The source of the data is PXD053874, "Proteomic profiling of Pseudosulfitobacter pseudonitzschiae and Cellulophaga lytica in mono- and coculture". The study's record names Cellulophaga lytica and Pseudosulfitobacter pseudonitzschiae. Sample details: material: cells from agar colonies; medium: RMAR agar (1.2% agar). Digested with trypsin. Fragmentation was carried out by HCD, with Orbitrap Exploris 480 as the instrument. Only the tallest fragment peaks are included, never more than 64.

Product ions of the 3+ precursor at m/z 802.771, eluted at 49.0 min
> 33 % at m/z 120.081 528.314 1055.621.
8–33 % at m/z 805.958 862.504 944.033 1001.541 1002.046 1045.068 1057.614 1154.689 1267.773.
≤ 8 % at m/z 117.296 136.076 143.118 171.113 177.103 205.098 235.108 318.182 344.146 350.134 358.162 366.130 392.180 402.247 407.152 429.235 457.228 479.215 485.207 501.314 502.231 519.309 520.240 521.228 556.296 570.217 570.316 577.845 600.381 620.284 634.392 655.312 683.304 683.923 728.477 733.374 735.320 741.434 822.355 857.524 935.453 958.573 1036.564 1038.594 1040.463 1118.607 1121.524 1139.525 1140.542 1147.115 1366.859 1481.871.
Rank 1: LGFSDYLEDVLVPTEKVVQVR [99%]
Modifications: none | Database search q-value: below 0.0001 | Protein: Transcription termination/antitermination protein NusG (nusG, F0RA35) | Protein positions: 33-53 | Organism: Cellulophaga lytica | Residues whose order the peaks leave open: Q19-R21
Explained peaks: 120.081 is imm F; 136.076 is imm Y; 143.118 is a2; 171.113 is b2; 177.103 is internal GF-CO; 205.098 is internal GF; 235.108 is internal FS; 318.182 is b3; 344.146 is internal EDV; 350.134 is internal FSD; 358.162 is internal LED; 366.130 is internal SDY; 392.180 is internal DYL; 402.247 is y3; 457.228 is internal LEDV; 479.215 is internal SDYL; 501.314 is y4; 502.231 is b5-H2O; 519.309 is y9-H2O++; 520.240 is b5; 521.228 is internal DYLE; 528.314 is y9++; 577.845 is y10++; 600.381 is y5; 634.392 is y11++; 655.312 is a6; 683.304 is b6; 683.923 is y12++; 728.477 is y6; 741.434 is y13++; 805.958 is y14++; 857.524 is y7; 862.504 is y15++; 944.033 is y16++; 958.573 is y8; 1001.541 is y17++; 1002.046 is y17++ iso1; 1036.564 is y18-NH3++; 1038.594 is y9-NH3; 1040.463 is b9; 1045.068 is y18++; 1055.621 is y9; 1118.607 is y19++; 1121.524 is b10-H2O; 1139.525 is b10; 1147.115 is y20++; 1154.689 is y10; 1267.773 is y11; 1366.859 is y12; 1481.871 is y13